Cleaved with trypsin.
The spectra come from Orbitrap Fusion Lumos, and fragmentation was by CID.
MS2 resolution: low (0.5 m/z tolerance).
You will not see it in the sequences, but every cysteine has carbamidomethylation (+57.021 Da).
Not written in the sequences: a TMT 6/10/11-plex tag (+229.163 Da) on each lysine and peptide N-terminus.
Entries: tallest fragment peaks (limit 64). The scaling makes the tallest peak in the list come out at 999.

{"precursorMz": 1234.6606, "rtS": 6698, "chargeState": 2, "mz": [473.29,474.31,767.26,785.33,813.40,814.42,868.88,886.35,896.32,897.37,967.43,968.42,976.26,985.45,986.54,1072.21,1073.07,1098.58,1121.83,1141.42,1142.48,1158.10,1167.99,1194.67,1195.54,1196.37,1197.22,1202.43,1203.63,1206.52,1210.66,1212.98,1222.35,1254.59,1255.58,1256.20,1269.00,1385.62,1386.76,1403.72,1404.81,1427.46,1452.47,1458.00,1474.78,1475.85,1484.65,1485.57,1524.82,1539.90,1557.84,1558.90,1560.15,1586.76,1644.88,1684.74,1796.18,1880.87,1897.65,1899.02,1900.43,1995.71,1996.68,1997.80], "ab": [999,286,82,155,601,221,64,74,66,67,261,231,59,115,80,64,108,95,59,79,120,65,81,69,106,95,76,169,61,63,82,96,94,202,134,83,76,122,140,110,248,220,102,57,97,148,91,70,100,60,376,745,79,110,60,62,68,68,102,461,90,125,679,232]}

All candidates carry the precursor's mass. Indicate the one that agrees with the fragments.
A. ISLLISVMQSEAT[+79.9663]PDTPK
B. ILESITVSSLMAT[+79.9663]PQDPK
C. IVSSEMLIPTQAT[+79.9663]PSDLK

Best fit: B
Count of matched b and y ions: 5 for A, 11 for B and 0 for C.

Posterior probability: 0.99
Ions assigned: 473.29 -> y2 | 813.40 -> y5 | 1557.84 -> b13-H3PO4 | 474.31 -> y2+i | 967.43 -> y7-H3PO4 or b7-H2O | 814.42 -> y5+i | 1254.59 -> b10-H2O | 785.33 -> b5 | 1255.58 -> b10-H2O+i | 1995.71 -> b16 or y16-NH3 | 1385.62 -> y11-H3PO4 or b11-H2O | 985.45 -> b7 | 1403.72 -> b11 | 1474.78 -> b12 | 1098.58 -> y8-H3PO4 | 1484.65 -> y12-H3PO4 | 767.26 -> b5-H2O | 986.54 -> b7+i | 1141.42 -> b9-H2O | 886.35 -> b6 | 1485.57 -> y12-H3PO4+i | 1880.87 -> b15 | 896.32 -> y6-H3PO4 | 976.26 -> y6-H2O